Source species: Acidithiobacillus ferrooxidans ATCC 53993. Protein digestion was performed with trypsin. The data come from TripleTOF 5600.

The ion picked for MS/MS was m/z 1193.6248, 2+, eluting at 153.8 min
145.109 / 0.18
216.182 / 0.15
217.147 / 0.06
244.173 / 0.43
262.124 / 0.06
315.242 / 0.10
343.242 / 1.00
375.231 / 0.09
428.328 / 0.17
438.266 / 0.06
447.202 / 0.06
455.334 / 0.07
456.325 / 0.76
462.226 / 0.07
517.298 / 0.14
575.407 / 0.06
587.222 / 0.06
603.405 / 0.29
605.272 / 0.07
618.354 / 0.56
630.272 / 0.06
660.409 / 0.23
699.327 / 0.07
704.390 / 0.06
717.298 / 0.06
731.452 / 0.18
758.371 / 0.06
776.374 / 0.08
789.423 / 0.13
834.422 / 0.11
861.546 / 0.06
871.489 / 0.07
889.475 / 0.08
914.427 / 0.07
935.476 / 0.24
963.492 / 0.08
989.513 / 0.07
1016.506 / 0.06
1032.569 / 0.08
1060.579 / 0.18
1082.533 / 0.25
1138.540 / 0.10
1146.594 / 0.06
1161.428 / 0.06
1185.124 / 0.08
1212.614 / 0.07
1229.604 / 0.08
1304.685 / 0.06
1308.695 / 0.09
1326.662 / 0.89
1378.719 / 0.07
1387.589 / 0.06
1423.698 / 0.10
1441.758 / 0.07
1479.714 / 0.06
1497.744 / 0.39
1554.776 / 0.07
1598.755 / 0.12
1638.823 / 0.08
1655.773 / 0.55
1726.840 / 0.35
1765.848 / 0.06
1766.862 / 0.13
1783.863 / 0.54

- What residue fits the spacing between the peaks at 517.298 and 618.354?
  The separation is 101.056, consistent with threonine (T) at residue mass 101.048.

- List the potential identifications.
    [iTRAQ4plex]-VVIFGAGTGNPFFTTDTAASLR	secure, 99%

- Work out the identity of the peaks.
  375.231 (y3 +SLR); 517.298 (y5 +AA); 618.354 (y6 +T); 834.422 (y8 +TD); 935.476 (y9 +T); 1082.533 (y10 +F); 1229.604 (y11 +F); 1326.662 (y12 +P); 1497.744 (y14 +GN); 1598.755 (y15 +T); 1655.773 (y16 +G); 1726.840 (y17 +A); 1783.863 (y18 +G); 244.173 (b1 +[iTRAQ4plex]-V); 343.242 (b2 +V); 456.325 (b3 +I); 603.405 (b4 +F); 660.409 (b5 +G); 731.452 (b6 +A); 1060.579 (b10); 1304.685 (b12 +PF); 1212.614 (y11-NH3); 1423.698 (y13-NH3); 1479.714 (y14-H2O); 1765.848 (y18-H2O); 1766.862 (y18-NH3); 871.489 (b8-H2O); 216.182 (a1); 315.242 (a2); 428.328 (a3); 1185.124 (p-NH3++); 145.109 (intact tag)

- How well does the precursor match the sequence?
  The calculated m/z is 1193.6298, so the error is -4.2 ppm.

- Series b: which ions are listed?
  b1, b2, b3, b4, b5, b6, b10 and b12.

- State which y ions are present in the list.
  y3, y5, y6, y8, y9, y10, y11, y12, y14, y15, y16, y17 and y18.